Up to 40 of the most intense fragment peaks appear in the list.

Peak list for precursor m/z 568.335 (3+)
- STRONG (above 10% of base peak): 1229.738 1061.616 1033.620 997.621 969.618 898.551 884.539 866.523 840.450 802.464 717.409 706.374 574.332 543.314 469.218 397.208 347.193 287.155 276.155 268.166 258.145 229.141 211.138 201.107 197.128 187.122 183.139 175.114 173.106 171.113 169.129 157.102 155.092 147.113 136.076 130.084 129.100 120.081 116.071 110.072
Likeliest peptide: VGLFRPITLYPVAEK - very high
Matched intensity: 61% | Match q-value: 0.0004 | Measured neutral mass: 1701.983 Da
Fragment assignments: 136.076: immonium Y, 543.314: y5, 802.464: y14++, 129.100: a2, 347.193: y3, 120.081: immonium F, 147.113: y1, 197.128: int(PV), 706.374: y6, 258.145: y2-H2O, 268.166: int(PVA), 866.523: b8-H2O, 884.539: b8, 969.618: a9, 997.621: b9, 717.409: y12++, 397.208: int(PVAE), 171.113: int(GL), 276.155: y2

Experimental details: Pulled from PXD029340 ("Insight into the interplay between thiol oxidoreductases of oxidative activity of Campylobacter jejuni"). Material from Campylobacter jejuni subsp. jejuni 81116 was analysed. The sample: strain: 81116; genome: CP000814; material: cells; extract: periplasmic proteins (osmotic shock, TCA precipitation); medium: BHI with 5% fetal bovine serum; time: 16-18 h; setting: microaerobic, 37 °C. Proteins were digested with trypsin. Spectra were acquired on Q Exactive.